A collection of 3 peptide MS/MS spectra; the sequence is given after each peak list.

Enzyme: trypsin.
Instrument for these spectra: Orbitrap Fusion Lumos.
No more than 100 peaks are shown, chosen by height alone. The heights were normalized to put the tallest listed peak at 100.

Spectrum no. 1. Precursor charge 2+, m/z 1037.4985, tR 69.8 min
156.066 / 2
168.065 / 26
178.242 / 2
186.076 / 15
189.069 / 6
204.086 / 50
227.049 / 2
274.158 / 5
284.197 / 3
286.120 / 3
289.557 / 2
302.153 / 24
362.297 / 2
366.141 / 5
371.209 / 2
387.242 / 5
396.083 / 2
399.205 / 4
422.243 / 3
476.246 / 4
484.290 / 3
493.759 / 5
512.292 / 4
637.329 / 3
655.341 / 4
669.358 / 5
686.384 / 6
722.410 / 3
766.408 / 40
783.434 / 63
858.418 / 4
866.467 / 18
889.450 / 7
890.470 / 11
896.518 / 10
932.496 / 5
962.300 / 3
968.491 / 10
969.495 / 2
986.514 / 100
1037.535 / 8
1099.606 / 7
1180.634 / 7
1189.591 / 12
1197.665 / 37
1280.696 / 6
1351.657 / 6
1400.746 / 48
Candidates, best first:
1. MGILPPLNNTK, glycosylated (about 876 Da of glycan, composition uncertain) | high, 90%
Assigned peaks: 476.246 = y4+; 686.384 = y6+; 783.434 = y7+; 896.518 = y8+; 189.069 = b2+; 302.153 = b3+; 512.292 = b5+; 669.358 = y6-NH3+; 766.408 = y7-NH3+; 932.496 = b9-H2O+; 274.158 = a3+; 168.065 = HexNAc-2H2O; 186.076 = HexNAc-H2O; 204.086 = HexNAc; 366.141 = HexHexNAc; 1197.665 = Y0+; 1400.746 = Y1+; 284.197 = GIL internal; 637.329 = PPLNNT internal

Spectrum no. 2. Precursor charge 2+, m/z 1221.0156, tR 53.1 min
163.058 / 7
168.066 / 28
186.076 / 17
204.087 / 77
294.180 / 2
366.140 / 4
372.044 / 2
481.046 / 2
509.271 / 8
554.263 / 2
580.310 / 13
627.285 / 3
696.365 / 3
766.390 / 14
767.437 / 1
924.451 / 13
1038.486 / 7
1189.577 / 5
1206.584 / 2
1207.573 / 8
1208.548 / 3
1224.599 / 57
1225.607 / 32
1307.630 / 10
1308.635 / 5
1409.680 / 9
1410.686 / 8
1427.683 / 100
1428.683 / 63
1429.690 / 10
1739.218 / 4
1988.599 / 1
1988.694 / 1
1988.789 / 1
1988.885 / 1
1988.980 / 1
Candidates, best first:
1. VSN[+1216.4229]GTWASQFK | high, 90%
Order not shown by the fragments: V1-S2, G4-T5, S8-Q9, F10-K11
Assigned peaks: 294.180 = y2+; 509.271 = y4+; 580.310 = y5+; 766.390 = y6+; 924.451 = y8+; 1038.486 = y9+; 554.263 = y10-H2O++; 627.285 = b6-H2O+; 168.066 = HexNAc-2H2O; 186.076 = HexNAc-H2O; 204.087 = HexNAc; 366.140 = HexHexNAc; 1224.599 = Y0+; 1427.683 = Y1+; 1225.607 = Y0+ isotope; 1428.683 = Y1+ isotope; 1429.690 = Y1+ 2nd isotope

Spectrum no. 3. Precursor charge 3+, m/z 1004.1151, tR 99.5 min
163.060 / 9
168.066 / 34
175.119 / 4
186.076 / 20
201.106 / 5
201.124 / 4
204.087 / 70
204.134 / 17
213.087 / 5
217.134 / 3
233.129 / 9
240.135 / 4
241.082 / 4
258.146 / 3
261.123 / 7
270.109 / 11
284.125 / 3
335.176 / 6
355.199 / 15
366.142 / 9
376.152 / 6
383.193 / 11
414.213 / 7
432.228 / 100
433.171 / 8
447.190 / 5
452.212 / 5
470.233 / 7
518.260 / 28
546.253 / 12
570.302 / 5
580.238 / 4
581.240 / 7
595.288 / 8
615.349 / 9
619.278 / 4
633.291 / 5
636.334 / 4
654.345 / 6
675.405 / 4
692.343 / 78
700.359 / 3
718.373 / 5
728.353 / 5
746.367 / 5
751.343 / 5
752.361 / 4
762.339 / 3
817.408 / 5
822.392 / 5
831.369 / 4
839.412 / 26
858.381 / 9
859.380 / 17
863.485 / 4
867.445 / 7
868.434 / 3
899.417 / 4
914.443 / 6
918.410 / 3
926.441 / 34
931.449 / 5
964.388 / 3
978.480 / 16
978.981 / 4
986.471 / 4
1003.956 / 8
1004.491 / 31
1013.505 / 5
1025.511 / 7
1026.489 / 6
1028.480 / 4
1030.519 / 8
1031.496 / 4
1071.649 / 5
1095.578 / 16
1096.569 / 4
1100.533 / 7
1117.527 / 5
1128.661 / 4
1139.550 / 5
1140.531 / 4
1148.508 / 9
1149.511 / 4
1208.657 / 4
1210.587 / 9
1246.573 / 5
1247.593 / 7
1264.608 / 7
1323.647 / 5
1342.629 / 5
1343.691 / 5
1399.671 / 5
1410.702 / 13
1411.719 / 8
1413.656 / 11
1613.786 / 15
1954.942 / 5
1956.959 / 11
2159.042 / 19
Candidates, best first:
1. YPDGISLAN[+1054.3700]VSFPYPMGK | high, 90%
Order not shown by the fragments: Y1-P2, G17-K18
Assigned peaks: 204.134 = y2+; 335.176 = y3+; 432.228 = y4+; 595.288 = y5+; 692.343 = y6+; 839.412 = y7+; 926.441 = y8+; 1025.511 = y9+; 1139.550 = y10+; 1210.587 = y11+; 1410.702 = y13+; 261.123 = b2+; 376.152 = b3+; 433.171 = b4+; 546.253 = b5+; 633.291 = b6+; 746.367 = b7+; 817.408 = b8+; 931.449 = b9+; 1030.519 = b10+; 1264.608 = b12+; 414.213 = y4-H2O+; 822.392 = y7-NH3+; 728.353 = b7-H2O+; 1013.505 = b10-NH3+; 1100.533 = b11-NH3+; 1247.593 = b12-NH3+; 233.129 = a2+; 518.260 = a5+; 718.373 = a7+; 168.066 = HexNAc-2H2O; 186.076 = HexNAc-H2O; 204.087 = HexNAc; 366.142 = HexHexNAc; 978.480 = Y0++; 2159.042 = Y1+; 201.124 = IS internal; 213.087 = PD internal; 240.135 = GIS-H2O internal; 258.146 = GIS internal; 270.109 = PDG internal; 383.193 = PDGI internal; 978.981 = Y0++ isotope